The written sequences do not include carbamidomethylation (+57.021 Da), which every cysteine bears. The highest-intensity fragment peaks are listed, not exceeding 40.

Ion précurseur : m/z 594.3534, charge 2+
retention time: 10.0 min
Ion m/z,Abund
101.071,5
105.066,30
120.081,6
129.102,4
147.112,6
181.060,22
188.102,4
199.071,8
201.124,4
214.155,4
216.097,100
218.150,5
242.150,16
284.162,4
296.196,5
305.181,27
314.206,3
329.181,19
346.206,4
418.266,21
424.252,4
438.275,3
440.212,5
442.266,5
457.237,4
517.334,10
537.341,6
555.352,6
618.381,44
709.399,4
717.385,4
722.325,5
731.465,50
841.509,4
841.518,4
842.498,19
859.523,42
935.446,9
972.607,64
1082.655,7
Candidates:
- SQLQITVISAK 99%
Modifications: none
Formula: C52H94N14O17
Intensity explained: 81%
Backbone bonds with an ion: 9 of 10
Measured neutral mass: 1186.692 Da
Stretches of unproven order: S1-Q2
Interpreted peaks: 101.07 is Imm-Q | 129.10 is y1-18 | 147.11 is y1 | 188.10 is a2 | 199.07 is b2-17 | 201.12 is y2-17 | 214.16 is internal QL-28 | 216.10 is b2 | 218.15 is y2 | 242.15 is internal QL | 296.20 is internal ITV-18 | 305.18 is y3 | 314.21 is internal ITV | 329.18 is b3 | 418.27 is y4 | 440.21 is b4-17 | 442.27 is internal QITV | 457.24 is b4 | 517.33 is y5 | 618.38 is y6 | 731.47 is y7 | 841.52 is y8-18 | 842.50 is y8-17 | 859.52 is y8 | 972.61 is y9 | 1082.66 is y10-18

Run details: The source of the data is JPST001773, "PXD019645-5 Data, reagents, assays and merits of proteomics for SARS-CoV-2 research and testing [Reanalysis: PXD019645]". Digested with trypsin. The experiment used Orbitrap Fusion Lumos as its mass spectrometer.